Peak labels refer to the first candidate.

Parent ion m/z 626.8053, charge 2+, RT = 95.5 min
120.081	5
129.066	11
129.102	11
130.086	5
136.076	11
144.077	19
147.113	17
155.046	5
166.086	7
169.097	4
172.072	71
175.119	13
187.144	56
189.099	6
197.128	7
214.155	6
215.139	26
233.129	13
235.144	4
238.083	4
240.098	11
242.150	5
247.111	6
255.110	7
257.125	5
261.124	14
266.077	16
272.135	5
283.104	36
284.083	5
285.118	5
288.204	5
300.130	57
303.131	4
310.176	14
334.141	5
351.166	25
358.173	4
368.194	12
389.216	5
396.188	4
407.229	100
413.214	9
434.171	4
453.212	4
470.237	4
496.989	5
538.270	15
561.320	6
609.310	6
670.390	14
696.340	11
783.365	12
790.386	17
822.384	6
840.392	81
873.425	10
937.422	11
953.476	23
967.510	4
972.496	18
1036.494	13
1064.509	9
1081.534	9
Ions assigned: y1-H2O (129.102); y1-NH3 (130.086); imm Y (136.076); a1 (144.077); y1 (147.113); b1 (172.072); QI-CO internal (214.155); PY-CO internal (233.129); QI internal (242.150); PY internal (261.124); a2 (272.135); b2-NH3 (283.104); b2 (300.130); GSSA internal (303.131); y2 (310.176); y3-H2O (389.216); b3-NH3 (396.188); y3 (407.229); b3 (413.214); b4-NH3 (453.212); b4 (470.237); y4 (538.270); y5 (609.310); y6 (696.340); y7 (783.365); y8-H2O (822.384); y8 (840.392); y9 (953.476); y10-NH3 (1064.509); y10 (1081.534)
Potential peptides: {"[Carbamyl]-QQIGSSAMPYK": "99%"}
Molecular formula: C53H85N15O18S | Backbone bonds with an ion: 10 of 10 | Protein's organism: Homo sapiens | Measured neutral mass: 1251.596 Da | Order not fixed by the main ion series: none

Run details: Organism: Homo sapiens. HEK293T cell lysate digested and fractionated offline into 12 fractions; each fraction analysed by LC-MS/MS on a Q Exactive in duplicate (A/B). Experimental condition: strain: HEK293T; material: cells; method: Q Exactive, data-dependent MS/MS. For digestion, trypsin was used. Spectra were acquired by HCD fragmentation.